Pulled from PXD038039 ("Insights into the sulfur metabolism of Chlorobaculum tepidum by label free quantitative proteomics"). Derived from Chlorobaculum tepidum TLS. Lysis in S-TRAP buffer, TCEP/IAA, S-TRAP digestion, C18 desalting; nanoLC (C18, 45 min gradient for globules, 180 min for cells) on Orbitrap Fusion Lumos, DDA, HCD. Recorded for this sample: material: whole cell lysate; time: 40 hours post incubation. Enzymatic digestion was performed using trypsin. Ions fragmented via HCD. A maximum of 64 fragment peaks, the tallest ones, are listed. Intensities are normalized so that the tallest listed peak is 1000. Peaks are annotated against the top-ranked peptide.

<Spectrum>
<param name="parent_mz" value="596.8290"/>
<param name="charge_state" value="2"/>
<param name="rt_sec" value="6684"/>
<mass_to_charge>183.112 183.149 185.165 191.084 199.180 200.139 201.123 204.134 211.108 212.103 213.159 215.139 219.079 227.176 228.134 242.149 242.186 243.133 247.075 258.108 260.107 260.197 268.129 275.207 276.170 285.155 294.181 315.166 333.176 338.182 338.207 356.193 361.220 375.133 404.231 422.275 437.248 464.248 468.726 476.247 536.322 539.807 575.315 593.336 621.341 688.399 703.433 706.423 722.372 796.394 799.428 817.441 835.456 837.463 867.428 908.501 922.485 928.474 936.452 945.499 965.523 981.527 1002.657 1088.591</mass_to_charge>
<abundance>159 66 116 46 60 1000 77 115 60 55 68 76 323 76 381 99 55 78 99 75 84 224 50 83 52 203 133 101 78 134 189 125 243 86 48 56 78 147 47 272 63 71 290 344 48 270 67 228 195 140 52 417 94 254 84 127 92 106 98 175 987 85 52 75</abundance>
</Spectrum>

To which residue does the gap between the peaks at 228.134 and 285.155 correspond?
Gap of 57.021 observed, consistent with residue mass 57.021 for glycine (G).

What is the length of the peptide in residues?
Number of residues: 11.

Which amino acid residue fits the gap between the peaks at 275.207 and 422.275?
A residue mass of 147.068, that of phenylalanine (F), matches the observed gap of 147.068.

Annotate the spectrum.
m/z 200.139: a2
m/z 211.108: b2-NH3
m/z 228.134: b2
m/z 242.149: internal LGA
m/z 260.107: internal GAM
m/z 268.129: b3-NH3
m/z 275.207: y2
m/z 276.170: internal FK
m/z 285.155: b3
m/z 338.182: b4-H2O
m/z 356.193: b4
m/z 422.275: y3
m/z 536.322: y4
m/z 539.807: y10²⁺
m/z 593.336: y5
m/z 706.423: y6
m/z 837.463: y7
m/z 908.501: y8
m/z 965.523: y9

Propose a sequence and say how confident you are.
NLGAMLGNFKK (99%)
Looks chimeric with: DMQELVDSVR/2 at m/z 596.29, with b2 247.075, y3 361.220, b3 375.133, y4 476.247, y5 575.315, y6 688.399, y7 817.441, y8 945.499